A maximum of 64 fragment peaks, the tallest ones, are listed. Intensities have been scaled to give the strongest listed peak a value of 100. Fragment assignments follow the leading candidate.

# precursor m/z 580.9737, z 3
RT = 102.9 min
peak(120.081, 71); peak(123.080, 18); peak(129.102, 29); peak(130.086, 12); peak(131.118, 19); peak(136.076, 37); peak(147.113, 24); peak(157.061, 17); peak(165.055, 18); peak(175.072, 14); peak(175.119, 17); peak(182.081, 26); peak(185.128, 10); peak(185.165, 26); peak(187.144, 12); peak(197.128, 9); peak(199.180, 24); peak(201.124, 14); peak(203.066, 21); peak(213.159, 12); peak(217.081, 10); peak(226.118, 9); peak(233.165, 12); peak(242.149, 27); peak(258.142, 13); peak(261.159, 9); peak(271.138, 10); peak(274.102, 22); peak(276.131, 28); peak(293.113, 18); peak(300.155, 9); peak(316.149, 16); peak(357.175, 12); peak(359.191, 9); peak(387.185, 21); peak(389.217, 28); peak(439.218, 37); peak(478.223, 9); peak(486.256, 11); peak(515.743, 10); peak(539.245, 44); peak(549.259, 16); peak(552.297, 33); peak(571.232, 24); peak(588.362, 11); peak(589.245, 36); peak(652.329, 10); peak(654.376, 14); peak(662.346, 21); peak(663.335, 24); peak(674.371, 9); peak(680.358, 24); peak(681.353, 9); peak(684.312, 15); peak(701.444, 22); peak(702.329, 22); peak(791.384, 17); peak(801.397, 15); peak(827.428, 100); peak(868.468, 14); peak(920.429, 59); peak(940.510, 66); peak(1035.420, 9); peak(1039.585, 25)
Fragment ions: 120.081 is immonium F; 129.102 is y1-H2O; 130.086 is y1-NH3; 136.076 is immonium Y; 147.113 is y1; 175.072 is a2; 185.128 is int(AL); 185.165 is int(LV-CO); 201.124 is int(LS); 203.066 is b2; 213.159 is int(LV); 233.165 is int(IF-CO); 242.149 is int(QL); 258.142 is y2-H2O; 261.159 is int(IF); 274.102 is int(SDA); 293.113 is int(YE); 300.155 is int(DAL); 316.149 is b3; 387.185 is int(LSDA); 389.217 is int(IFQ); 439.218 is y3; 552.297 is y4; 571.232 is b6-H2O; 589.245 is b6; 662.346 is y5-H2O; 663.335 is y5-NH3; 680.358 is y5; 684.312 is b7-H2O; 702.329 is b7; 801.397 is b8; 827.428 is y6; 940.510 is y7; 1039.585 is y8
Rank 1: SDLSDALVIFQLYEK (confidence 0.99)
Formula: C80H125N17O26; Theoretical neutral mass: 1739.8982 Da; Mass error: +0.6 ppm; Share of listed intensity explained: 64%; Backbone bonds with an ion: 10 of 14; Source protein: Plastin-2 (LCP1, P13796); Protein positions: 418-432; Organism: Homo sapiens; Order taken from the database: S1-D2, S4-A6, Y13-E14

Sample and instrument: Material from Homo sapiens was analysed. Conditions of this sample: material: lung tissue; clinical group: adjacent non-malignant lung tissue; method: nanoLC-MS/MS, Q Exactive Plus, data-dependent, label-free. Spectra were acquired by HCD fragmentation.